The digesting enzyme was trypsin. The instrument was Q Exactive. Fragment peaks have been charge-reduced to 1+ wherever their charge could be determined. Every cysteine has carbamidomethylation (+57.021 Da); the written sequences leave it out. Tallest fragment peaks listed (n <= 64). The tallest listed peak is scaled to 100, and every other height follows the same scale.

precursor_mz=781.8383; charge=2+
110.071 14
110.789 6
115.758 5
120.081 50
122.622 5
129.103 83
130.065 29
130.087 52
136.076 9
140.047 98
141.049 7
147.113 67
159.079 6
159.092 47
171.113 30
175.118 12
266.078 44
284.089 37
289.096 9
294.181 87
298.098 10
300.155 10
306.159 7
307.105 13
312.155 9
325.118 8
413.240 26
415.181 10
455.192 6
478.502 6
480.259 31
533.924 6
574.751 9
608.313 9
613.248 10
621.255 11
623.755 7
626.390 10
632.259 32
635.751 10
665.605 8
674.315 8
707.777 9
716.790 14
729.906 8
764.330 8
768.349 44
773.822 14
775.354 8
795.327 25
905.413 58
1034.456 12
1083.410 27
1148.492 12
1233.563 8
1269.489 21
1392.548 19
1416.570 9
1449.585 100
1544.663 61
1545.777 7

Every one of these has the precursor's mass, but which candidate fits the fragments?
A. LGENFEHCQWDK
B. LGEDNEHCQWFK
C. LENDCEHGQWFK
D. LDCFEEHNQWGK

The answer is B, LGEDNEHCQWFK. Counting the matched b and y ions gives 7 for A, 19 for B, 8 for C and 3 for D.

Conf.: near certain
Peaks accounted for: imm. H 110.071, imm. F 120.081, y(1)-H2O 129.103, y(1)-NH3 130.087, y(1) 147.113, imm. W 159.092, b(2) 171.113, int CQ 289.096, y(2) 294.181, int HC 298.098, b(3) 300.155, b(4) 415.181, y(3) 480.259, y(8)^2 574.751, y(4) 608.313, y(9)-NH3^2 623.755, y(9)^2 632.259, y(11)-NH3^2 716.790, y(5) 768.349, b(7) 795.327, y(6) 905.413, y(7) 1034.456, b(9) 1083.410, y(8) 1148.492, b(10) 1269.489, y(10) 1392.548, b(11) 1416.570, y(11) 1449.585